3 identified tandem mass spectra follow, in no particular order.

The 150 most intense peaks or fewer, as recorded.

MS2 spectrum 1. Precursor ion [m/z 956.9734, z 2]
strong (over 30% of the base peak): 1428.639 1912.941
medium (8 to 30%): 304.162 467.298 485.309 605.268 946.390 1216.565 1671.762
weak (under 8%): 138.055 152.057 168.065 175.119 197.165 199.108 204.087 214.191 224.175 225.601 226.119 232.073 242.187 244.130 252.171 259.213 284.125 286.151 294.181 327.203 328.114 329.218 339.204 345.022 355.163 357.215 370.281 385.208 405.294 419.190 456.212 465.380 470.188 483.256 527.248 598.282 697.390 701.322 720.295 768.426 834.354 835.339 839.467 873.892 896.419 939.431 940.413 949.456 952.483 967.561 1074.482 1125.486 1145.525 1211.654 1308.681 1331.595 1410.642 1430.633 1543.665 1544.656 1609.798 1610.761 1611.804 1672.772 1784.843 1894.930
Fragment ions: 175.119: y1, 214.191: a2, 224.175: b2-H2O, 242.187: b2, 244.130: int KD, 284.125: int PDA, 286.151: y2-H2O, 304.162: y2, 328.114: int DPD, 355.163: int PDAA, 357.215: int IKD, 370.281: b3, 419.190: y3, 456.212: int KDPD, 467.298: b4-H2O, 483.256: int PDAAK, 485.309: b4, 605.268: y4, 697.390: b6, 720.295: y5, 768.426: b7, 839.467: b8, 946.390: y7, 967.561: b9, 1074.482: y8, 1145.525: y9, 1216.565: y10, 1308.681: b12, 1331.595: y11, 1410.642: y12-H2O, 1428.639: y12, 1543.665: y13, 1544.656: y13 isotope, 1609.798: b14, 1671.762: y14, 1672.772: y14 isotope, 1784.843: y15, 1912.941: precursor
Call: KIKDPDAAKPEDWDER
ID confidence: 99%
Could also be: none
Precursor mass error: -0.2 ppm | Stretches of unproven order: P10-E11

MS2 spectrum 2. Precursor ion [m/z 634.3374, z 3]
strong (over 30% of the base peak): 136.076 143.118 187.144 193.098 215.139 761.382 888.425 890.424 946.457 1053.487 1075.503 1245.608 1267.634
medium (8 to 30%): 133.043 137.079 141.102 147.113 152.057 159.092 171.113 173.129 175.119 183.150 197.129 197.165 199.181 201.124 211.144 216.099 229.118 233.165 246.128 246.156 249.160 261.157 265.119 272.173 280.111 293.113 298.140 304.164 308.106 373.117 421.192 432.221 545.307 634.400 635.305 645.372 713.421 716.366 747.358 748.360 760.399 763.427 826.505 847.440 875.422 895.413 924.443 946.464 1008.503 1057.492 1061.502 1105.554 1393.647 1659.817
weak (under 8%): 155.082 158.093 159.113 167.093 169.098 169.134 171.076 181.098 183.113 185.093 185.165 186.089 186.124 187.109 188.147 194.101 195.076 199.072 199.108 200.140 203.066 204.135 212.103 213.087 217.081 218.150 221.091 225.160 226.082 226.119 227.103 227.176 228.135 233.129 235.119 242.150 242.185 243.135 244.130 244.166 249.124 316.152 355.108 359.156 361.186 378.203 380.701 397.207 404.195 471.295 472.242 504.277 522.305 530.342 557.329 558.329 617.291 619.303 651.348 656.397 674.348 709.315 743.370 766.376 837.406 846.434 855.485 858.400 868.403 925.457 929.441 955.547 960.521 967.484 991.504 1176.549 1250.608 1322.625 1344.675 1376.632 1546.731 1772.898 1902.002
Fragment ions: 147.113: y1, 169.134: b3-H2O++, 225.160: b2-NH3, 242.185: b2, 244.130: y2-NH3, 261.157: y2, 298.140: int LDS-H2O, 316.152: int LDS, 359.156: int DSVG, 380.701: y6++, 530.342: y4, 557.329: b5, 645.372: y5, 656.397: b6, 713.421: b7, 716.366: y13++, 743.370: y6-NH3, 760.399: y6, 826.505: b8, 858.400: y7-NH3, 875.422: y7, 929.441: y8-NH3, 946.457: y8, 955.547: b9, 1057.492: y9-H2O, 1075.503: y9, 1245.608: y11, 1344.675: y12, 1546.731: y14, 1659.817: y15, 1772.898: y16
Call: KILDSVGIEADDDRLNK
ID confidence: 99%
Could also be: none
Precursor mass error: +0.1 ppm | Stretches of unproven order: R14-L15

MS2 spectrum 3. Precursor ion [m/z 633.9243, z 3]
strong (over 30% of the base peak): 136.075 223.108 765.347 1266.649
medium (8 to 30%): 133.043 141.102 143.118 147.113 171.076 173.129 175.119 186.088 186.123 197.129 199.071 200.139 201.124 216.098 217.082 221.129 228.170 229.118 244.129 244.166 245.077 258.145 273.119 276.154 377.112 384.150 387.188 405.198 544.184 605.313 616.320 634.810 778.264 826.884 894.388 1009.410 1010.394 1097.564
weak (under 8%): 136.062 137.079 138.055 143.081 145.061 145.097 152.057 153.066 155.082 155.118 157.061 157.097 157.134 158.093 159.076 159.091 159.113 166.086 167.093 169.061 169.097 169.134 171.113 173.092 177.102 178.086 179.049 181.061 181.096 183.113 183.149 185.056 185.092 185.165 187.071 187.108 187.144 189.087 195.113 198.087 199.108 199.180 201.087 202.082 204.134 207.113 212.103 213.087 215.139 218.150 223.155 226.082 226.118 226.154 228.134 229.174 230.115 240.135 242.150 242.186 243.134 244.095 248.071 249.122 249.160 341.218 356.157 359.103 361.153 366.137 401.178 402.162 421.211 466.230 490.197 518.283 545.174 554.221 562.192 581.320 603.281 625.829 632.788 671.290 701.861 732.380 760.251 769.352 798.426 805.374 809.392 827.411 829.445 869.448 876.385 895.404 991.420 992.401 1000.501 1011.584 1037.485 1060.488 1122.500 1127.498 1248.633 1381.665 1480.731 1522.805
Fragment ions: 133.043: Imm-C(cam), 147.113: y1, 189.087: a2, 199.071: b2-H2O, 217.082: b2, 258.145: y2-H2O, 273.119: int SGQ, 276.154: y2, 359.103: int C[Carbamidomethyl]TD-H2O, 361.153: int C[Carbamidomethyl]SL, 377.112: int C[Carbamidomethyl]TD, 384.150: b4-H2O, 387.188: y3-H2O, 402.162: b4, 405.198: y3, 490.197: int C[Carbamidomethyl]TDI, 518.283: y4, 544.184: b5-H2O, 562.192: b5, 605.313: y5, 760.251: b7-H2O, 765.347: y6, 778.264: b7, 894.388: y7, 1009.410: y8, 1122.500: y9
Call: ESGQC[Carbamidomethyl]TDIDEC[Carbamidomethyl]SLEEK
ID confidence: 99%
Could also be: none
Precursor mass error: +0.0 ppm | Stretches of unproven order: E1-S2, G3-Q4, T6-D7

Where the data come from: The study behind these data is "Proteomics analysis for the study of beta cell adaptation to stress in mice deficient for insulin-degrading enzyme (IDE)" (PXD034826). The sample was sourced from Mus musculus. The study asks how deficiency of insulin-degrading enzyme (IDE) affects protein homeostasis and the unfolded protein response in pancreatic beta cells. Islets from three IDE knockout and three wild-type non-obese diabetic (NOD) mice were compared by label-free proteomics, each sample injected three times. The protease here was trypsin. Data acquired on timsTOF. Note that fragments of known charge are reported as if singly charged.